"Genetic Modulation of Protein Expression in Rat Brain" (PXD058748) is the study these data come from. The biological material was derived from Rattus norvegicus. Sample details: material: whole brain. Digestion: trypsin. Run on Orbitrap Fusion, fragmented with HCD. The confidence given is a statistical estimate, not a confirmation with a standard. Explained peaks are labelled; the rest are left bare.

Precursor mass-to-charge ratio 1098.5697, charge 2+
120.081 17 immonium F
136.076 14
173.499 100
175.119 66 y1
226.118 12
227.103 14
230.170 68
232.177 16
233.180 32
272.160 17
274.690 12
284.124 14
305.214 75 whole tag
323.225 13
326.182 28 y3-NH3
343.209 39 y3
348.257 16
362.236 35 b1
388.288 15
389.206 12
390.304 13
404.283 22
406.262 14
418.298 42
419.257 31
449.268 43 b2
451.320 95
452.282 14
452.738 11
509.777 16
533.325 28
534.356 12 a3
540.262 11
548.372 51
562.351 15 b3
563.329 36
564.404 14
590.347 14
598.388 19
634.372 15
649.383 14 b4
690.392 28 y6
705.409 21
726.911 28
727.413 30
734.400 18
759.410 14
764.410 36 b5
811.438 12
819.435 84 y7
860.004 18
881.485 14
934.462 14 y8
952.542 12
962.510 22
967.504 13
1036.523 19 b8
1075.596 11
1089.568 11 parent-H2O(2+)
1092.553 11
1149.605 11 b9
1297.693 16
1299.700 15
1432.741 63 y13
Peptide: [TMTpro]-GSISDGTNILDEVTFPAR [90%]
PTMs: a TMTpro tag on the N-terminus
Formula: C89[13C]7H155N23[15N]2O33
Monoisotopic mass: 2195.1395 Da
Mass error: -6.7 ppm
Matched intensity: 37%
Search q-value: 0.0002
Protein match: Modulator of VRAC current 1 (Mlc1, D4ABB2)
Observed mass: 2195.125 Da